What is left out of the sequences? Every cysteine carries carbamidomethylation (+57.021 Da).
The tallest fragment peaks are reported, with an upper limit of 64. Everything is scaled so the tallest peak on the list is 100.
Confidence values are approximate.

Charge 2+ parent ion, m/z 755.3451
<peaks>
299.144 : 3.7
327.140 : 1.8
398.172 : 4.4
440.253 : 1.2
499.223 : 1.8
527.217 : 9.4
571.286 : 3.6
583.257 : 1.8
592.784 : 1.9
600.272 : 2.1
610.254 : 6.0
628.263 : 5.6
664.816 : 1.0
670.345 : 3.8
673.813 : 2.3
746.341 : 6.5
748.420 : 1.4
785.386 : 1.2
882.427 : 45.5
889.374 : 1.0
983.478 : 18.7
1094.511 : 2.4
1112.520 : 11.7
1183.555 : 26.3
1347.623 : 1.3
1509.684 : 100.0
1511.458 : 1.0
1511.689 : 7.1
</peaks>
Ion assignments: 670.35: y5+, 882.43: y7+, 983.48: y8+, 1112.52: y9+, 1183.56: y10+, 673.81: y11++, 398.17: b3+, 527.22: b4+, 628.26: b5+, 1094.51: y9-H2O+, 664.82: y11-H2O++, 610.25: b5-H2O+, 299.14: a2+, 499.22: a4+, 600.27: a5+, 746.34: precursor-H2O++, 1509.68: precursor+
Putative peptide: YYAETPDVMQHR [high]
Chemical formula: C66H96N18O21S; Theoretical neutral mass: 1508.6718 Da; Intensity explained: 92%; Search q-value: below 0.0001; Precursor neutral mass: 1508.676 Da

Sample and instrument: The biological source of the sample is Phytophthora nicotianae. Sample details: material: zoospore flagella membrane fraction; time: zoospore stage; medium: V8 liquid medium, then 2% water agar for 7 days, zoospores released in water; extract: membrane-enriched (Mem-PER), SDS-PAGE gel band in-gel tryptic digest. The peptides come from proteins digested with trypsin. MS used: timsTOF Pro.